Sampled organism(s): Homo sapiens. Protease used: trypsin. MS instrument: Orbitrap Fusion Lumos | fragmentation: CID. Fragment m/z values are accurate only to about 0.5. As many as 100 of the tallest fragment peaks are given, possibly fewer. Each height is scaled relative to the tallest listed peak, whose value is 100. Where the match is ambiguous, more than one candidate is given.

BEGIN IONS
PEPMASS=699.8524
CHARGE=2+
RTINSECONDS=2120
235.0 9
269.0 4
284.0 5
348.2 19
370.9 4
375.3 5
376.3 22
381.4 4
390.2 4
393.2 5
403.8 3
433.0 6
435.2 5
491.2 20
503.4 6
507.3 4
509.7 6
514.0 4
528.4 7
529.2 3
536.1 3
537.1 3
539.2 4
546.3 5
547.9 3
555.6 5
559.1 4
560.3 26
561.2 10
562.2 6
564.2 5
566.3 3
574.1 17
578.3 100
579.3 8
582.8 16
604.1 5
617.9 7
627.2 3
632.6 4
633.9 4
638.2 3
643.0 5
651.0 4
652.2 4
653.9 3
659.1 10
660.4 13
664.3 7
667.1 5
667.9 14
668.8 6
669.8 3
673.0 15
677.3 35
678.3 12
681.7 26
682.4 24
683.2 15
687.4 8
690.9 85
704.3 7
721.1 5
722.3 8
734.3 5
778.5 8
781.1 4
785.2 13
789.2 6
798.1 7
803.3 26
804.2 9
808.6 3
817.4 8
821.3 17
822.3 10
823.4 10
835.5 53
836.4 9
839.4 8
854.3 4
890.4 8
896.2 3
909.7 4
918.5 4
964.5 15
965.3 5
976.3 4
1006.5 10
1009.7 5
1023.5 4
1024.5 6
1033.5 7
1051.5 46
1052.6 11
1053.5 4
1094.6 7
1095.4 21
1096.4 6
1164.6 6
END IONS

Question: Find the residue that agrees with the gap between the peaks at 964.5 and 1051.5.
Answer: Taking the difference yields 87.0, in agreement with serine (S), residue mass 87.0.

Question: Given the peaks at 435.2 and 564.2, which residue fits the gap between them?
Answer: The residue matching the gap of 129.0 is glutamate (E), residue mass 129.0.

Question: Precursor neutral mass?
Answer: That works out to 1397.690 Da: (m/z − 1.00728) × 2.

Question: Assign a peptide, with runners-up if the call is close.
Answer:
#1 M[Oxidation]SISEGTVSDK[TMT6plex] (prob. 99%)

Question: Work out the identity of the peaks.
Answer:
b2	235.0
b3	348.2
y1	376.3
b4	435.2
y2	491.2
y3-H2O	560.3
y3-H2O iso1	561.2
b5	564.2
y3	578.3
y3 iso1	579.3
y9²⁺	582.8
y4-NH3	660.4
y4	677.3
y4 iso1	678.3
precursor-H2O²⁺	690.9
b7-H2O	704.3
b7	722.3
y5	778.5
b8-H2O	803.3
b8-H2O iso1	804.2
y6-H2O	817.4
b8	821.3
b8 iso1	822.3
y6	835.5
y6 iso1	836.4
b9-H2O	890.4
y7	964.5
y7 iso1	965.3
b10	1023.5
y8-H2O	1033.5
y8	1051.5
y8 iso1	1052.6
y9	1164.6